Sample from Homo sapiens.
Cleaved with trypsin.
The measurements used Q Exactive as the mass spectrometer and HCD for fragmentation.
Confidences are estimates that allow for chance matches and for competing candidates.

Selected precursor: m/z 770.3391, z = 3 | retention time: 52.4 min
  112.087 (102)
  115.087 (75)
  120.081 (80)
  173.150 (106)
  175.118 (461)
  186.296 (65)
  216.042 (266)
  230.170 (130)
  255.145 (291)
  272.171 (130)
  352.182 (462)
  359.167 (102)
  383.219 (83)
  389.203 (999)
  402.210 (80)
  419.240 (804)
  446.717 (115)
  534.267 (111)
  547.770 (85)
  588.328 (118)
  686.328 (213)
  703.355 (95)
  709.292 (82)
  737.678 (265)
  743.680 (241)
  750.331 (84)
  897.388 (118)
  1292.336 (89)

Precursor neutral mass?
The m/z less the proton mass (1.00728), all multiplied by 3, is 2307.995 Da.

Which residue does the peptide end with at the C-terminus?
R = arginine.

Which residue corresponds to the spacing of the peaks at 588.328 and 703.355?
The difference is 115.027, which corresponds to aspartate (D), residue mass 115.027.

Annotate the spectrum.
175.118 y1
272.171 y2
419.240 y3
534.267 y4
389.203 y6 2+
446.717 y7 2+
588.328 b3
703.355 b4
352.182 b4 2+
709.292 b9 2+
255.145 y2-NH3
402.210 y3-NH3
686.328 b4-NH3
737.678 p-H3PO4 3+
359.167 internal-DSR
112.087 immonium R-NH3
120.081 immonium F
216.042 immonium Y(ph)
230.170 cleaved tag

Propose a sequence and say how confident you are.
[TMT6plex]-SRDDLY[Phospho]DQDDSRDFPR
ID confidence: 0.98
Competing matches: none

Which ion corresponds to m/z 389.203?
m/z 389.203 = y6 2+; the last 6 residues (SRDFPR), charge 2+.

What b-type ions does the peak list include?
b3, b4 and b9.